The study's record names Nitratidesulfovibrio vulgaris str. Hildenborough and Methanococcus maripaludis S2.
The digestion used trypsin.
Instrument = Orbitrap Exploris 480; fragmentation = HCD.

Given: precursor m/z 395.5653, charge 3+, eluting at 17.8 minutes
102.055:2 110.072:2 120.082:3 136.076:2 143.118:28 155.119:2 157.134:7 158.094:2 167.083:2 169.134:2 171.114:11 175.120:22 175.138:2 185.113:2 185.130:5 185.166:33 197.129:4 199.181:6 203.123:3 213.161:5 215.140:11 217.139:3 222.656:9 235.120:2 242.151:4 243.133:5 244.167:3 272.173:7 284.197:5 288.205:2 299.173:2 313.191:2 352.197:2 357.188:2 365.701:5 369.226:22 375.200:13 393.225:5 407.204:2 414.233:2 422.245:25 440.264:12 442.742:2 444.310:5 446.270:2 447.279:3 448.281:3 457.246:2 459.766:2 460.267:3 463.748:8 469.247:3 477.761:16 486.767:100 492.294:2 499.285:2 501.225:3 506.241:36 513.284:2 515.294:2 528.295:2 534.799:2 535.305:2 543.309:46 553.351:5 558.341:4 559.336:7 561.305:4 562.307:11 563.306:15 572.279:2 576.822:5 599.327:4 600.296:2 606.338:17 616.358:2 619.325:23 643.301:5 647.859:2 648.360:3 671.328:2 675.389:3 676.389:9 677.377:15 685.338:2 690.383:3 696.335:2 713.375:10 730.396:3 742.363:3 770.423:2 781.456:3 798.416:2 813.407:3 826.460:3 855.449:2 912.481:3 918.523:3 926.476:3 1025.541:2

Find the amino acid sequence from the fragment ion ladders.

In neutral form, the 3+ precursor at m/z 395.5653 has a mass of 1183.674 Da.

y series, reading in from the C-terminus, initial value water plus a proton (19.018):
y1 175.120: +156.102 = R
y2 288.205: +113.085 = L/I
y3 444.310: +156.105 = R
y4 559.336: +115.026 = D
y5 616.358: +57.022 = G
y6 730.396: +114.038 = N
Gap between the last y ion and the whole peptide (MH+): 454.29 = an open gap

These steps get as far as [gap 454.29]NGDRLR, leaving the gaps open. Mass does not tell L from I, so L stands for either.

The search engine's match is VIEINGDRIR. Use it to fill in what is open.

Gap 454.29 -> VIEI (454.279)
The whole peptide comes to 1183.667 Da, against 1183.674 measured.

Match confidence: almost certain
Annotation: 175.120 y1 +R | 288.205 y2 +I | 444.310 y3 +R | 222.656 y3++ | 559.336 y4 +D | 616.358 y5 +G | 730.396 y6 +N | 365.701 y6++ | 422.245 y7++ +I | 486.767 y8++ +E | 543.309 y9++ +I | 213.161 b2 +VI | 158.094 y1-NH3 | 599.327 y5-NH3 | 713.375 y6-NH3 | 357.188 y6-NH3++ | 826.460 y7-NH3 | 477.761 y8-H2O++ | 534.799 y9-NH3++ | 185.166 a2 | 215.140 int(IE-CO) | 243.133 int(IE) | 102.055 immonium E | 535.305 y9-NH3++ iso1
Apparently also in the isolation window: LGLAAPHHEVLAPPR, charge 4, m/z 395.23; its peaks: 171.114 b2 | 272.173 y2 | 284.197 b3 | 369.226 y3 | 440.264 y4 | 553.351 y5 | 781.456 y7 | 918.523 y8